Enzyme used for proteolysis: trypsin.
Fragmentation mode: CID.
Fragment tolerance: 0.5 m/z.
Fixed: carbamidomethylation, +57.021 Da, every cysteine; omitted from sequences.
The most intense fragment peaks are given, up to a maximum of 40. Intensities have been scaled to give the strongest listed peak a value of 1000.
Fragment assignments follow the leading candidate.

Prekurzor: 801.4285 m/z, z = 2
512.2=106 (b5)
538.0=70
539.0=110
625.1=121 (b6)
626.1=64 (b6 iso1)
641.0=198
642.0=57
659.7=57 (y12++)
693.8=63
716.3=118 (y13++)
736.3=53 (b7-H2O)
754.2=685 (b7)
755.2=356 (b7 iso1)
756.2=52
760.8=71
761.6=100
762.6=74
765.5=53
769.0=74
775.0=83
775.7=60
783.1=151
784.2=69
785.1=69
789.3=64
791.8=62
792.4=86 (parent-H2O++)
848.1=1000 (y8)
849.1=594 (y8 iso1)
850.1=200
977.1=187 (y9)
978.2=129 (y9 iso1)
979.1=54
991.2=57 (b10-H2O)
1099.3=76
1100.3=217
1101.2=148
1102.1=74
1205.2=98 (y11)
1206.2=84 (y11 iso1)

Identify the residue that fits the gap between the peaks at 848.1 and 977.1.
The observed gap, 129.0, agrees with the residue mass of glutamate (E), 129.0.

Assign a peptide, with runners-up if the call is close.
AVLIDLEPGTM(ox)DALK
Match confidence: 0.98

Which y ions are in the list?
y8, y9, y11, y12 and y13.